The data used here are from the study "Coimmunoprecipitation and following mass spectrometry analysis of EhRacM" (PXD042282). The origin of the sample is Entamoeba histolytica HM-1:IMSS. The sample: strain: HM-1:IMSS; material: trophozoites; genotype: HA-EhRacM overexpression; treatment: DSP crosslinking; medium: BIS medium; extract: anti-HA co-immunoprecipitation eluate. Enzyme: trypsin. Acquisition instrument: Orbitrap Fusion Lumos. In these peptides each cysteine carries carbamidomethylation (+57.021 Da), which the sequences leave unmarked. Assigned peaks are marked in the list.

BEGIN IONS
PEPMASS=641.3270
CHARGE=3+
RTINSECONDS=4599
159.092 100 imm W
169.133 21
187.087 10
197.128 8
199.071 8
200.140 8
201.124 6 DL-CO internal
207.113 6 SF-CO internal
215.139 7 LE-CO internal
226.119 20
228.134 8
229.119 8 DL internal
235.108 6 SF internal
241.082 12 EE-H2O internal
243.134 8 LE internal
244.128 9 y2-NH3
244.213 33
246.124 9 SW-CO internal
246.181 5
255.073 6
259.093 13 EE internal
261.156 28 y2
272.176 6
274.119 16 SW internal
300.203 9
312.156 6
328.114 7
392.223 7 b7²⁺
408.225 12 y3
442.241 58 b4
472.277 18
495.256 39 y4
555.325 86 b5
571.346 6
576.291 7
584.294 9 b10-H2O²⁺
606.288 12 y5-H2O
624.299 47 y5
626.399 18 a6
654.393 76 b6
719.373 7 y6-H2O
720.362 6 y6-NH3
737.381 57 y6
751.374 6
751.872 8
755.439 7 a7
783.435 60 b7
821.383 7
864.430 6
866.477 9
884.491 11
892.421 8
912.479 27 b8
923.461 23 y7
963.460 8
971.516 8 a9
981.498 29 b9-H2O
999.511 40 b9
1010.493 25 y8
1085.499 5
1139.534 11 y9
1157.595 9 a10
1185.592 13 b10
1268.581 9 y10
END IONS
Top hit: RVADLVEESWLESFNK
Conf.: 99%
Chemical formula: C86H132N22O28; Theoretical neutral mass: 1920.9581 Da; Mass error: +0.5 ppm; Intensity explained: 78%; Precursor neutral mass: 1920.959 Da